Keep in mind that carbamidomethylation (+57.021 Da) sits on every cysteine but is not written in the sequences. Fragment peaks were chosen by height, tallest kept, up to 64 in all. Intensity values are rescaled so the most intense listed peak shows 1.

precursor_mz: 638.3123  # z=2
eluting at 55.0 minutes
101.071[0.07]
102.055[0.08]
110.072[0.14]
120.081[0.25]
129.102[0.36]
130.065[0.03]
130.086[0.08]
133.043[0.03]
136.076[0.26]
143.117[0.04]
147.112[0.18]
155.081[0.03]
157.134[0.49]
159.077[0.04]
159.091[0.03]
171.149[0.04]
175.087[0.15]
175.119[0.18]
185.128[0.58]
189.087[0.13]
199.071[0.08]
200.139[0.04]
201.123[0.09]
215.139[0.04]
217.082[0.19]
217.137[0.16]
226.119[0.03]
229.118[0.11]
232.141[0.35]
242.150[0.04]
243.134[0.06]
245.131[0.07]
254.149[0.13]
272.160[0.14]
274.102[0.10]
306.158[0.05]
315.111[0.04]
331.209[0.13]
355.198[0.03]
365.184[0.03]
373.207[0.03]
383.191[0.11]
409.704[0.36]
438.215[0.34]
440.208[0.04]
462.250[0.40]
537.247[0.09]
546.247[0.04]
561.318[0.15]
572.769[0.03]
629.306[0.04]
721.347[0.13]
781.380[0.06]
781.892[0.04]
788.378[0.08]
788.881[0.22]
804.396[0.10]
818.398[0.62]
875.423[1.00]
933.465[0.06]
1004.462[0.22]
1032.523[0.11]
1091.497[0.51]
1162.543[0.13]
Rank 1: LASEGPCVMVGR
Est. probability: 99%
Mods: only the fixed ones | Formula: C52H90N16O17S2 | Theoretical neutral mass: 1274.6111 Da | Error: -0.8 ppm | Explained intensity: 69% | Bond coverage: 11 of 11 | Order not fixed by the main ion series: none
Ion assignments: imm. E (102.06); imm. C(cam) (133.04); internal GP (155.08); a2 (157.13); internal AS (159.08); y1 (175.12); b2 (185.13); internal SE-CO (189.09); internal SE-H2O (199.07); internal SE (217.08); y2 (232.14); b3-H2O (254.15); b3 (272.16); internal SEG (274.10); internal GPC (315.11); y3 (331.21); b4-H2O (383.19); y7(2+) (409.70); y8(2+) (438.22); y4 (462.25); y10-H2O(2+) (537.25); y10(2+) (546.25); y5 (561.32); y11-H2O(2+) (572.77); precursor-H2O(2+) (629.31); y6 (721.35); y7 (818.40); y8 (875.42); y9 (1004.46); y10 (1091.50); y11 (1162.54)

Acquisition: Proteins were proteolysed with trypsin.